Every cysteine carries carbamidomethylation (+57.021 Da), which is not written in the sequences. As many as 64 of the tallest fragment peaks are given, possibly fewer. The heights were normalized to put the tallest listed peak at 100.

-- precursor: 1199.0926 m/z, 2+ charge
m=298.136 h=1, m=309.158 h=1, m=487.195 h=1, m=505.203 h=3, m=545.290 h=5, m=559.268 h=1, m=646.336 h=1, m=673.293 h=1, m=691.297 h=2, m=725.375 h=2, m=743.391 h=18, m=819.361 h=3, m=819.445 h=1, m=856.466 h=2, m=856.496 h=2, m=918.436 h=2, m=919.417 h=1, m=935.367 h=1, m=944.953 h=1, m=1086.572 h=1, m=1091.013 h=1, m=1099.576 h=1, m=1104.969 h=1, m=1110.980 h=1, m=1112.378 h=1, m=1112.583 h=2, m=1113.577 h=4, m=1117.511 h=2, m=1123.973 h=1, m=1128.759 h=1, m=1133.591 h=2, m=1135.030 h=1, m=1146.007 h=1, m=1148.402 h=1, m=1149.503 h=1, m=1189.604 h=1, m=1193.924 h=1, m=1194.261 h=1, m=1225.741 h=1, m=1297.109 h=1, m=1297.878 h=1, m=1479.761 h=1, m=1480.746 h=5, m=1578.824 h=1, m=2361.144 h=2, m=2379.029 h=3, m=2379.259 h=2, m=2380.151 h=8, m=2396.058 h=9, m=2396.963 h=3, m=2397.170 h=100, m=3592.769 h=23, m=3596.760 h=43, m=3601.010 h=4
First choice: GSTCVSVQVAQFYNIPTPTEAK, very likely, 90%
Modified residues: only the fixed ones
Molecular formula: C105H165N27O35S
Matched intensity: 52%
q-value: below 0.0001
Measured neutral mass: 2396.171 Da
Order taken from the database: G1-V5, S6-V7, A10-Q11, Y13-N14, P18-K22
Identified fragments: 545.290 (y5); 646.336 (y6); 743.391 (y7); 856.466 (y8); 1133.591 (y10); 1479.761 (y13); 1578.824 (y14); 505.203 (b5); 691.297 (b7); 819.361 (b8); 918.436 (b9); 1117.511 (b11); 725.375 (y7-H2O); 487.195 (b5-H2O); 673.293 (b7-H2O); 2397.170 (p)

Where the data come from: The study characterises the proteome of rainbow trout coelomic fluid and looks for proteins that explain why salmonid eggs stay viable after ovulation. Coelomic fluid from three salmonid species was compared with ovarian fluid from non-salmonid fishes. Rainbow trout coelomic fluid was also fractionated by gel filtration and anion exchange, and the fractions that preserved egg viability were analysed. Digestion was done with trypsin. What were the spectra measured on? timsTOF Pro.